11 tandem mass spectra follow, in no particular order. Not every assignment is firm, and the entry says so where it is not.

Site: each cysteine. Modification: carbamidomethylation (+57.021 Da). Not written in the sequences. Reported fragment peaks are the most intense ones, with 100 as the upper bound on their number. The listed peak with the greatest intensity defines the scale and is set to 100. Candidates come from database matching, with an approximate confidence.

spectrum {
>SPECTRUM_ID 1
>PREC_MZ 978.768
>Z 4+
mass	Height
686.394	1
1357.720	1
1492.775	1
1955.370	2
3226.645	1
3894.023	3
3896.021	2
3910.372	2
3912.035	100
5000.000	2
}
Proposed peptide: ASDLTRIH[Oxidation]FHTLVYHILATVDGHWANQLAAVAAGAR, 0.10; ASDLTRIHFH[Oxidation]TLVYHILATVDGHWANQLAAVAAGAR, 0.10; ASDLTRIHFHTLVYH[Oxidation]ILATVDGHWANQLAAVAAGAR, 0.10
The fragments leave the site open.
Peak identities (top candidate):
686.39,y8
1492.78,y15
3226.65,b28
3912.04,precursor

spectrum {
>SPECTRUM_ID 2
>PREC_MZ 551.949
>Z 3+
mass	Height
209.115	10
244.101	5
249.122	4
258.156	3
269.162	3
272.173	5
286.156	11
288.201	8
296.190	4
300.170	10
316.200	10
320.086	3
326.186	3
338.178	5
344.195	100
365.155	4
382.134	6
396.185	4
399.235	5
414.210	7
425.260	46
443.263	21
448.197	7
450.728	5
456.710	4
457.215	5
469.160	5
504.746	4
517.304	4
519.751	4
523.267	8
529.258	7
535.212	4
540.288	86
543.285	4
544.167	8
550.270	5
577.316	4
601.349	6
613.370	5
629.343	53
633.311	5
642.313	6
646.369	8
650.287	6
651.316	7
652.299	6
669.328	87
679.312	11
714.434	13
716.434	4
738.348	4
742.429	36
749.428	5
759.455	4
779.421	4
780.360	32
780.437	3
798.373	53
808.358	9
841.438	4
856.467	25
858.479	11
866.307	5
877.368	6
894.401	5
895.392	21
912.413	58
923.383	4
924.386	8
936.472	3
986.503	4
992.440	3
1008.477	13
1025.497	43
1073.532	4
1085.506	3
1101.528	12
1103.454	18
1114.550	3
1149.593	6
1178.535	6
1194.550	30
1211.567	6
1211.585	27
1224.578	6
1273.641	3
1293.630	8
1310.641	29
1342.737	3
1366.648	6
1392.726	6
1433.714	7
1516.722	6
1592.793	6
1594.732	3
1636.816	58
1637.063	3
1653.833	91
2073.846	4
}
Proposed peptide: T[Dehydrated]FLVWINEEDHLR, 0.60
Peak identities:
272.17,internal WI-28
286.16,internal VW
288.20,y2
300.17,internal WI
316.20,a3
326.19,b3-18
344.20,b3
382.13,internal EDH
399.24,internal LVW
414.21,internal WIN
425.26,y3
443.26,b4
448.20,y7-17(2+)
456.71,y7(2+)
457.22,y7(2+)+i
523.27,y4-17
540.29,y4
601.35,a5
629.34,b5
651.32,y5-18
652.30,y5-17
669.33,y5
714.43,a6
742.43,b6
780.36,y6-18
798.37,y6
856.47,b7
894.40,y7-18
895.39,y7-17
912.41,y7
1008.48,y8-17
1025.50,y8
1114.55,b9
1194.55,y9-17
1211.57,b10-18
1211.59,y9
1293.63,y10-17
1310.64,y10
1366.65,b11
1653.83,precursor

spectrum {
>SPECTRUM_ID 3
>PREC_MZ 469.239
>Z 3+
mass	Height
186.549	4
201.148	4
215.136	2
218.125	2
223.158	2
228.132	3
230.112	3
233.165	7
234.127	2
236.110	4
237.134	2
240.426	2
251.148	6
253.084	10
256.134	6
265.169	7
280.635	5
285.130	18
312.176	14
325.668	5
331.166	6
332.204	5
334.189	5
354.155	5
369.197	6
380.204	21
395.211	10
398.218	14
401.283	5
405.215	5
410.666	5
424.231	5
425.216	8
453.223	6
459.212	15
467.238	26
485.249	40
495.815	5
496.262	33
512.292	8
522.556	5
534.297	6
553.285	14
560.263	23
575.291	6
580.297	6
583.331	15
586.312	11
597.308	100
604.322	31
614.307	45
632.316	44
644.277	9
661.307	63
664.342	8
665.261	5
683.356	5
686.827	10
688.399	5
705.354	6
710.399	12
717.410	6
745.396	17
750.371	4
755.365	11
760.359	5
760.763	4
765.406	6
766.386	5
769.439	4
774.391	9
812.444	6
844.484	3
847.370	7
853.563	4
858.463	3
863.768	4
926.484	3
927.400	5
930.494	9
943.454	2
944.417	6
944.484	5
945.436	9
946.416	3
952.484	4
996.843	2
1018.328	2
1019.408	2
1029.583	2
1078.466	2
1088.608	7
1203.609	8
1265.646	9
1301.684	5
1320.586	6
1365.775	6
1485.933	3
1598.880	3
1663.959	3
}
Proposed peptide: HFLSFLTTM[Oxidation]HR, 0.99
Peak identities:
230.11,y3(2+)
234.13,b4-18(2+)
280.64,y4(2+)
285.13,b2
312.18,y2
380.20,b3-18
395.21,y3-64
398.22,b3
459.21,y3
467.24,b4-18
485.25,b4
496.26,y4-64
560.26,y4
597.31,y5-64
604.32,a5
614.31,b5-18
632.32,b5
644.28,y5-17
661.31,y5
717.41,a6
745.40,b6
774.39,y6

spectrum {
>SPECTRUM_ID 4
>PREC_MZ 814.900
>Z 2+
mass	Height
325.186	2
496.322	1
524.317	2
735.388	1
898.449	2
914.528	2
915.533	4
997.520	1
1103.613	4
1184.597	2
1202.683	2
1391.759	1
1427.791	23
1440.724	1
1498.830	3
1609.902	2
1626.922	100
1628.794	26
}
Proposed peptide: TSAWWVYHHQVSK, 0.90
Peak identities:
735.39,y6
898.45,y7
997.52,y8
1440.72,y11
1628.79,precursor

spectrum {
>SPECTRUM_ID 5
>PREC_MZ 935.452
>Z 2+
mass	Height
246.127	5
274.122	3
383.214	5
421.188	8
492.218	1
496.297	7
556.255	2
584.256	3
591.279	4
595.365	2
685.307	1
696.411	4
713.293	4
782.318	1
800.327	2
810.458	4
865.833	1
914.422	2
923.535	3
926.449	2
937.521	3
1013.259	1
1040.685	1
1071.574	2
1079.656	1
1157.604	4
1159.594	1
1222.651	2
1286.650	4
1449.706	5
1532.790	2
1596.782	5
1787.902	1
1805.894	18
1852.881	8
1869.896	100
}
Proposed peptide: CLFYESM[Oxidation]LNTVLHAR, 0.99
Peak identities:
246.13,a2
274.12,b2
383.21,y3
421.19,b3
496.30,y4
556.26,a4
584.26,b4
595.37,y5
696.41,y6
713.29,b5
782.32,b6-18
800.33,b6
810.46,y7
923.54,y8
926.45,precursor-18(2+)
1157.60,y10
1222.65,y11-64
1286.65,y11
1449.71,y12
1532.79,y13-64
1596.78,y13
1869.90,precursor

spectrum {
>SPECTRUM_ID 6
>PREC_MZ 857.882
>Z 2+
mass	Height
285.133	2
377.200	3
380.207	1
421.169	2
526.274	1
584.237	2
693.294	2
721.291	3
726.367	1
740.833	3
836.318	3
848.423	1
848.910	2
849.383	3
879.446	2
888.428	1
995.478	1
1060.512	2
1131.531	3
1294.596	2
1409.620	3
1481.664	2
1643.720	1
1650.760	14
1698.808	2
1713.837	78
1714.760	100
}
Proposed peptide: AYADYHDLM[Oxidation]EITEK, 0.90
Peak identities:
377.20,y3
421.17,b4
584.24,b5
693.29,a6
721.29,b6
740.83,y12(2+)
836.32,b7
879.45,y7
1131.53,y9
1294.60,y10
1409.62,y11
1643.72,y13
1714.76,precursor

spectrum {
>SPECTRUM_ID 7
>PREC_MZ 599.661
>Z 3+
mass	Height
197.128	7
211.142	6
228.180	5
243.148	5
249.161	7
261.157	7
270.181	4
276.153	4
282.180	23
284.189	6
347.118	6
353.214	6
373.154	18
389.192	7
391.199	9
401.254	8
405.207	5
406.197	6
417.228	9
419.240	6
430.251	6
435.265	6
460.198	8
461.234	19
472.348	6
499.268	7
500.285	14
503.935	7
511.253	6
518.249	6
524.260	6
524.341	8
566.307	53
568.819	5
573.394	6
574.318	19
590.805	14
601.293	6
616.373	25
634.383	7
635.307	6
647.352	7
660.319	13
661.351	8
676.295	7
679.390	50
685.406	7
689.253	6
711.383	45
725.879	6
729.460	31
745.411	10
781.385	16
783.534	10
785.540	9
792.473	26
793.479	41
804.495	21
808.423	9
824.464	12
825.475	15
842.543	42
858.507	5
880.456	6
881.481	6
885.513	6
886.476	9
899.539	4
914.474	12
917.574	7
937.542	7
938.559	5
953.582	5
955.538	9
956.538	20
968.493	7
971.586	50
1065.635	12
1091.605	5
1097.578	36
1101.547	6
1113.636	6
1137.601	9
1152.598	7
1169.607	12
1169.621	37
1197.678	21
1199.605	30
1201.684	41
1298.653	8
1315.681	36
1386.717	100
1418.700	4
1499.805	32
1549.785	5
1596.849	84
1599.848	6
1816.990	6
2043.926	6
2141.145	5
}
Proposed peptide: SIPLAFACLLHLANEK, 0.99
Peak identities:
270.18,a3
276.15,y2
282.18,internal PLA
461.23,y4
500.29,internal PLAFA
524.26,internal CLLH
574.32,y5
660.32,internal PLAFAC
711.38,y6
824.46,y7
937.54,y8
1097.58,y9
1298.65,y11-17
1315.68,y11
1386.72,y12
1499.81,y13
1596.85,y14

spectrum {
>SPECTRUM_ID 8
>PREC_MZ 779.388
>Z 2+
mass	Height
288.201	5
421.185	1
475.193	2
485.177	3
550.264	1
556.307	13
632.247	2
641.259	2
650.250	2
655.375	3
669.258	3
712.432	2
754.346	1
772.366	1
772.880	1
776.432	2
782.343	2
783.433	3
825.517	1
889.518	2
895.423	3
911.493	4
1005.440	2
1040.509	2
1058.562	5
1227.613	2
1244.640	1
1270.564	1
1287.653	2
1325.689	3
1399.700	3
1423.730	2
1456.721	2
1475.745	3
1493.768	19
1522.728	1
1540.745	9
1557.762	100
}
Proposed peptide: TGGSDNHLILM[Oxidation]DLR, 0.90
Peak identities:
288.20,y2
550.26,y4
641.26,a7
669.26,b7
712.43,y6-64
754.35,a8
776.43,y6
782.34,b8
825.52,y7-64
889.52,y7
895.42,b9
1270.56,b12
1399.70,y12
1456.72,y13
1557.76,precursor

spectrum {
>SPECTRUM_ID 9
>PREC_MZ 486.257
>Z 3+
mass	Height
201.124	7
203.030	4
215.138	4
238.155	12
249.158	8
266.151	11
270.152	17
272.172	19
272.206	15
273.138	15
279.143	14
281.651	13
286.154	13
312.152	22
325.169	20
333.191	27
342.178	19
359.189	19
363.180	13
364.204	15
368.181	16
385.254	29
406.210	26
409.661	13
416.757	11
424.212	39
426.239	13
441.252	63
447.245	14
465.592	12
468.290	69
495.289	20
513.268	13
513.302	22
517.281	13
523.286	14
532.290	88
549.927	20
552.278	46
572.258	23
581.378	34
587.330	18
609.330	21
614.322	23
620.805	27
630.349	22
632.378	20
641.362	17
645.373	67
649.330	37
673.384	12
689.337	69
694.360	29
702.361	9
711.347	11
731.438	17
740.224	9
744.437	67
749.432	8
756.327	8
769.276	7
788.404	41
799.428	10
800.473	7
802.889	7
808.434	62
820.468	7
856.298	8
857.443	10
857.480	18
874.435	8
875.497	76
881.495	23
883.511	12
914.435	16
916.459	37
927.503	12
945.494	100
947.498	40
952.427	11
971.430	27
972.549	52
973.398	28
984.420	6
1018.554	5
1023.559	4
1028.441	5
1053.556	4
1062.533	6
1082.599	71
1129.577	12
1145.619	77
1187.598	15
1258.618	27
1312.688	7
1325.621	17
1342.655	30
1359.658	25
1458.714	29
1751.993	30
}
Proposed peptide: DT[Dehydrated]LSIHYLM[Oxidation]LPR, 0.45; DTLS[Dehydrated]IHYLM[Oxidation]LPR, 0.25; D[Dehydrated]TLSIHYLM[Oxidation]LPR, 0.20
The fragments leave the site open.
Peak identities (top candidate):
272.17,y2
312.15,b3
325.17,b6(2+)
385.25,y3
468.29,y4-64
532.29,y4
581.38,y5-64
645.37,y5
649.33,b6
744.44,y6-64
808.43,y6
881.50,y7-64
945.49,y7
1145.62,y9

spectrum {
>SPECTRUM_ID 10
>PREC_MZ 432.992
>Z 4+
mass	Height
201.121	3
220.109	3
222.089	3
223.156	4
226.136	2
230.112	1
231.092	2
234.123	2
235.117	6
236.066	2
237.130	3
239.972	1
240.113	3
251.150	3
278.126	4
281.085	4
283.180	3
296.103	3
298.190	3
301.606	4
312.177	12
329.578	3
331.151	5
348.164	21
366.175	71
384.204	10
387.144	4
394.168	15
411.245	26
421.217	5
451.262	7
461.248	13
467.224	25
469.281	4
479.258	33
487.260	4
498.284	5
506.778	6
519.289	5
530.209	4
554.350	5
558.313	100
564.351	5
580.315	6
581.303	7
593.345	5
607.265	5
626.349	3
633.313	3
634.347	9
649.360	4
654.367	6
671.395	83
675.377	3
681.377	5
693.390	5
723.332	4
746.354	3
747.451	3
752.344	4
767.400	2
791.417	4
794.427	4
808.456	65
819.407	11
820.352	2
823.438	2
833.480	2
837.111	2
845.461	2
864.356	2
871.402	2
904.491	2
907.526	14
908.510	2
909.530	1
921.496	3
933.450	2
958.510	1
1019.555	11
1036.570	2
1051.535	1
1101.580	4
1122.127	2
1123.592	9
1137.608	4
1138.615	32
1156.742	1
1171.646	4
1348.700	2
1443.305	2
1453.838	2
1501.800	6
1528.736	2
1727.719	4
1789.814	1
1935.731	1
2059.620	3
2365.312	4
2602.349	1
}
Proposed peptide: LHDILTEVHLFVHR, 0.99
Peak identities:
223.16,a2
251.15,b2
312.18,y2
348.16,b3-18
366.18,b3
384.20,internal FVH
411.25,y3
451.26,a4
461.25,b8(2+)
467.22,internal TEVH
479.26,b4
558.31,y4
654.37,y5-17
671.40,y5
675.38,b6-18
693.39,b6
791.42,y6-17
808.46,y6
907.53,y7
921.50,b8
1019.56,y8-17
1036.57,y8
1137.61,y9
1171.65,b10

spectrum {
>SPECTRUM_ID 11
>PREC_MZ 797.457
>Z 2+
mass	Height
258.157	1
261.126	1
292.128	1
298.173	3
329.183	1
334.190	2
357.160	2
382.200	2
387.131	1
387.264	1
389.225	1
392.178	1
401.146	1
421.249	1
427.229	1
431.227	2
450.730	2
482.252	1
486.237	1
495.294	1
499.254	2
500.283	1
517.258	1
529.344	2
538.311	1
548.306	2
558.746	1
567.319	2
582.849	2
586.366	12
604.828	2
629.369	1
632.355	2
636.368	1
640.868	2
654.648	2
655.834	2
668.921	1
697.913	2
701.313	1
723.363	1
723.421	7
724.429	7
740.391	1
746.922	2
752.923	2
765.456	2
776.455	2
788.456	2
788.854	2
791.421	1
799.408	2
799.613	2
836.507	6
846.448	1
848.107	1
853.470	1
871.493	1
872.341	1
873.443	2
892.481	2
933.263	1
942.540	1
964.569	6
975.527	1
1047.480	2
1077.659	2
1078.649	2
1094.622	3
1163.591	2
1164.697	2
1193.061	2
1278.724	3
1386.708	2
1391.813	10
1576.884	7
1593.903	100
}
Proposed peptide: TTLNSLQLHGLQLR, 0.99
Peak identities:
298.17,b3-18
329.18,internal TLN
499.25,b5-18
517.26,b5
529.34,y4
582.85,y10(2+)
586.37,y5
723.42,y6
740.39,b7-18
746.92,y13(2+)
788.46,precursor-18(2+)
836.51,y7
853.47,b8-18
871.49,b8
964.57,y8
1077.66,y9
1164.70,y10
1278.72,y11
1391.81,y12
1593.90,precursor

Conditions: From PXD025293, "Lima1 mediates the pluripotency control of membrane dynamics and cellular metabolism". The material is from Mus musculus. Proximity-biotinylated lysates (1 mg) digested with LysC/trypsin; biotinylated peptides enriched with anti-biotin antibody beads; C18 Stage tips; nanoElute C18 90 min gradient; timsTOF Pro positive mode PASEF. The proteins were cleaved with trypsin. Mass spectrometer: timsTOF Pro. Fragment peaks have been charge-reduced to 1+ wherever their charge could be determined.